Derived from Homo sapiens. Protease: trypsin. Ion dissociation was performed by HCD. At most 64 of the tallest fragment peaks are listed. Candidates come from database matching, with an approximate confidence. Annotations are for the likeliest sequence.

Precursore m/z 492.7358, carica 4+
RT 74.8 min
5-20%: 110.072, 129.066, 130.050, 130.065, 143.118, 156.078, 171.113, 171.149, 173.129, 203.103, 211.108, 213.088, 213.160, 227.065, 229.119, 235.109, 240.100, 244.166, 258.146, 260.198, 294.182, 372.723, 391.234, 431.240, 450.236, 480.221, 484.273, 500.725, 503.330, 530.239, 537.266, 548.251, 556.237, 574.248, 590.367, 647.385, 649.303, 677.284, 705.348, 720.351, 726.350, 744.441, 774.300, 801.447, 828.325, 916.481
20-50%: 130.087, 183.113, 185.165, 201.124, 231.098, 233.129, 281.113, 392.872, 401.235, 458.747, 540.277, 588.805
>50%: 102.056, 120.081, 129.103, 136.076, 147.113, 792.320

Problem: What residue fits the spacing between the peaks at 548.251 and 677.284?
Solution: The difference is 129.033, which corresponds to glutamate (E), residue mass 129.043.

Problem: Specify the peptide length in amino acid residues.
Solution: It contains 17 residues.

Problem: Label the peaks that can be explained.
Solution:
Y immonium 136.076
F immonium 120.081
y1+ 147.113
y1-H2O+ 129.103
a1+ 102.056
b6+ 792.320
y9++ 458.747
y1-NH3+ 130.087
internal SL 201.124
y8++ 401.235
y11+++ 392.872
y10++ 540.277
internal SL-H2O 183.113
y11++ 588.805
y7++ 372.723
b4-H2O+ 530.239
y4+ 503.330
internal DP 213.088
b6-H2O+ 774.300
y9-NH3++ 450.236
internal SL-CO 173.129
y9+ 916.481
y6+ 647.385
b4+ 548.251
y5+ 590.367
y7+ 744.441
y8+ 801.447
b5+ 677.284

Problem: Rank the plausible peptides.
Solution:
* ERDFEDPYN[+0.9840]GPGSSLRK (99%)